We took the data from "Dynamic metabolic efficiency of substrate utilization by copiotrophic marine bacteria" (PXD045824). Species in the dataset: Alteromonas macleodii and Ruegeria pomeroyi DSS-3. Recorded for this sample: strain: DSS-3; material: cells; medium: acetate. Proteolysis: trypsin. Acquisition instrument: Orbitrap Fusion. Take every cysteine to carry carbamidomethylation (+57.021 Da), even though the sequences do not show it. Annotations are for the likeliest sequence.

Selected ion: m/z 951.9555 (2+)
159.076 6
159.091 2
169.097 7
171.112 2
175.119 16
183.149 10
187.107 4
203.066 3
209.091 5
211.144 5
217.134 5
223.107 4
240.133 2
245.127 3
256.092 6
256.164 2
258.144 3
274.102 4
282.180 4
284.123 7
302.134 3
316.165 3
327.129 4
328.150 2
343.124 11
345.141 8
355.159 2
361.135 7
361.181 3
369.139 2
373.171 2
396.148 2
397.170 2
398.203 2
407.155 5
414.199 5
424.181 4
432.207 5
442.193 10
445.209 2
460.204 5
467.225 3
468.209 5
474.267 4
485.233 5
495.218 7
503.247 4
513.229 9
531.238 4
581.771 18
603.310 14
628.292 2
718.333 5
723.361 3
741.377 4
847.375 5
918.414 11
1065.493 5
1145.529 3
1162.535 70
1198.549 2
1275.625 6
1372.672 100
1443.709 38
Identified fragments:
- y1+, 175.119
- y3+, 361.181
- y4+, 474.267
- y5+, 603.310
- y6+, 718.333
- y7+, 847.375
- y8+, 918.414
- y10+, 1162.535
- y10++, 581.771
- y11+, 1275.625
- y12+, 1372.672
- y13+, 1443.709
- b2+, 159.076
- b3+, 274.102
- b4+, 361.135
- b5+, 460.204
- b6+, 531.238
- b7+, 628.292
- b8+, 741.377
- b3-H2O+, 256.092
- b4-H2O+, 343.124
- b5-H2O+, 442.193
- b6-H2O+, 513.229
- b8-H2O+, 723.361
- a5+, 432.207
- a6+, 503.247
- internal AP, 169.097
- internal VA, 171.112
- internal PI-CO, 183.149
- internal SV, 187.107
- internal DS, 203.066
- internal PI, 211.144
- internal PF-CO, 217.134
- internal SVA-H2O, 240.133
- internal PF, 245.127
- internal SVA, 258.144
- internal API, 282.180
- internal DSV-H2O, 284.123
- internal DSV, 302.134
- internal PFA, 316.165
- internal DSVA, 373.171
- internal PFAE, 445.209
First choice: GTDSVAPIPFAEDEIADR
Confidence in the match: 99%
Modifications: none; Chemical formula: C82H127N21O31; Bond coverage: 14 of 17; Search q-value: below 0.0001; Observed mass: 1901.896 Da